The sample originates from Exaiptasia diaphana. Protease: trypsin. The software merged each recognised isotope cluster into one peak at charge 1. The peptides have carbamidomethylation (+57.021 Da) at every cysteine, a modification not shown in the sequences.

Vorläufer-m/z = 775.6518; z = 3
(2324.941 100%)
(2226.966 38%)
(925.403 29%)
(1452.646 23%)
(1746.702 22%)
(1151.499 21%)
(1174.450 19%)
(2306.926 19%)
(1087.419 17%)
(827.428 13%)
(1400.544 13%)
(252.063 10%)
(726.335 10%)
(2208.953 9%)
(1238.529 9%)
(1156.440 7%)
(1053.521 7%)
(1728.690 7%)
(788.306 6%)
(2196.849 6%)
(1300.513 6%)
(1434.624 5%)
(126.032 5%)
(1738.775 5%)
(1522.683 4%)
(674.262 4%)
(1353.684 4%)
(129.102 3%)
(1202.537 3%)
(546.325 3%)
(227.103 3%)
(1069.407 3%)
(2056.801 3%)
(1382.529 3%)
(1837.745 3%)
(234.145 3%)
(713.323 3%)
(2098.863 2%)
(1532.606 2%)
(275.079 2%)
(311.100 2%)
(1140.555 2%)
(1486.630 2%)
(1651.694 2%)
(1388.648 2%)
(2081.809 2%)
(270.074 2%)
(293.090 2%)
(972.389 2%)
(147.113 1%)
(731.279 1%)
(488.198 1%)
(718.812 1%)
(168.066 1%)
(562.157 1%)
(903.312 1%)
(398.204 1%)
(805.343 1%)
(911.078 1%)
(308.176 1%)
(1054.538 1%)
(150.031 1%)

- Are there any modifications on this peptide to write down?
  Yes, namely phosphorylation on S17.

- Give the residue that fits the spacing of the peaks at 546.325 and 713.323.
  Gap of 166.998 observed, consistent with residue mass 166.998 for serine (S) with phosphorylation.

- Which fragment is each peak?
  y1 = 147.113; y2 = 234.145; y5 = 546.325; y6 = 713.323; y8 = 925.403; y10 = 1151.499; y11 = 1238.529; y16 = 1651.694; y18 = 1837.745; y20 = 2081.809; y21 = 2196.849; b4 = 488.198; b6 = 674.262; b7 = 731.279; b8 = 788.306; b10 = 972.389; b11 = 1087.419; b12 = 1174.450; b14 = 1400.544; y1-H2O = 129.102; y6-H3PO4++ = 308.176; y8-H3PO4 = 827.428; y10-H3PO4 = 1053.521; y11-H3PO4 = 1140.555; y21-H3PO4 = 2098.863; b2-NH3 = 227.103; b11-H2O = 1069.407; b12-H2O = 1156.440; b14-H2O = 1382.529; precursor = 2324.941

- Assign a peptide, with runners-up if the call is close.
  KDEDGEGGPSDSPEPDS[Phospho]PSKSK
Confidence: 98%
Competing matches: -

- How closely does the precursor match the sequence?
  Error in ppm: +0.3 (calculated m/z 775.6516).

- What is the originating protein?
  Class II aldolase/adducin N-terminal domain-containing protein (A0A913WXE9), residues 562 to 583.

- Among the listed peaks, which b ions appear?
  b4, b6, b7, b8, b10, b11, b12 and b14.

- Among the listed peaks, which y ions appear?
  y1, y2, y5, y6, y8, y10, y11, y16, y18, y20 and y21.